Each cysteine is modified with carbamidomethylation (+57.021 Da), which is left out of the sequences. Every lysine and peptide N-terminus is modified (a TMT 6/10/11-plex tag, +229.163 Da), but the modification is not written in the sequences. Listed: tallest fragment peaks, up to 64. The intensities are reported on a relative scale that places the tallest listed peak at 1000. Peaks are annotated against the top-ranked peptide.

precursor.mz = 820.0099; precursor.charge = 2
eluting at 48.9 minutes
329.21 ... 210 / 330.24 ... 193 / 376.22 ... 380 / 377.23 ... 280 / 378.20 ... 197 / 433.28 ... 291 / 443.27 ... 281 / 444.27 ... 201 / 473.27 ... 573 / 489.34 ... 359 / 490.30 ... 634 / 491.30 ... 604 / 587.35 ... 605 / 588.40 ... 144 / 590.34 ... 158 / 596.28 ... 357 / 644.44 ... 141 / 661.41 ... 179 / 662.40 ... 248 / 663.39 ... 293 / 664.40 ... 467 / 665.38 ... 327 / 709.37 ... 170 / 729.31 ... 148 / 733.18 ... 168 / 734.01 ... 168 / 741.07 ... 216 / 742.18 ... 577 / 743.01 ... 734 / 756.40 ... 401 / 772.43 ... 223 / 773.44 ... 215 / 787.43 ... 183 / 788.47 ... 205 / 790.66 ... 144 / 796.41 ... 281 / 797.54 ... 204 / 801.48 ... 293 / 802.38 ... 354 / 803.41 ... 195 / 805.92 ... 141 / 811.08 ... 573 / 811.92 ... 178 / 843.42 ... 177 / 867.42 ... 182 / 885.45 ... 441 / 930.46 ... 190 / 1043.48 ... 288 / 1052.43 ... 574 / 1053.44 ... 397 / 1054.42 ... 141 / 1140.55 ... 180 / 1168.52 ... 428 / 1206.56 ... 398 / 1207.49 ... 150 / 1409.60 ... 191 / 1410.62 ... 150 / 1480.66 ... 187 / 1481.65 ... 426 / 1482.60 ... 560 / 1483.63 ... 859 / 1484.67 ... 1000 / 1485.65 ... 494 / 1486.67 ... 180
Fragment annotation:
m/z 376.22: y1
m/z 433.28: y2
m/z 587.35: b1
m/z 588.40: b1 isotope
m/z 596.28: y3
m/z 644.44: b2
m/z 709.37: y4
m/z 772.43: b3
m/z 796.41: y5
m/z 811.08: precursor-H2O^2
m/z 843.42: b4
m/z 867.42: y6
m/z 930.46: b5
m/z 1043.48: b6
m/z 1052.43: y8
m/z 1053.44: y8 isotope
m/z 1206.56: b7
m/z 1207.49: b7 isotope
Candidate: KGQASLYGK
Match probability: 99%
Theoretical neutral mass: 1638.0073 Da; Precursor mass error: -1.3 ppm; Share of listed intensity explained: 27%; Bond coverage: 8 of 8; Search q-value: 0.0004

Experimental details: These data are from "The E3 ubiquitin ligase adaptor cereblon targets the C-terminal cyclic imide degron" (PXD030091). Organisms in this study: Homo sapiens and Bos taurus. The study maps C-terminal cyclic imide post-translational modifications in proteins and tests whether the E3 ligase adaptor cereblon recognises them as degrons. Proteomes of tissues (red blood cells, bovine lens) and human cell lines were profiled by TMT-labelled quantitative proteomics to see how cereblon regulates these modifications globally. Sample conditions: strain: MM.1S; material: cells. Protease used: trypsin. Spectra from Orbitrap Fusion Lumos, fragmentation method CID. MS2 resolution: low (0.5 m/z tolerance).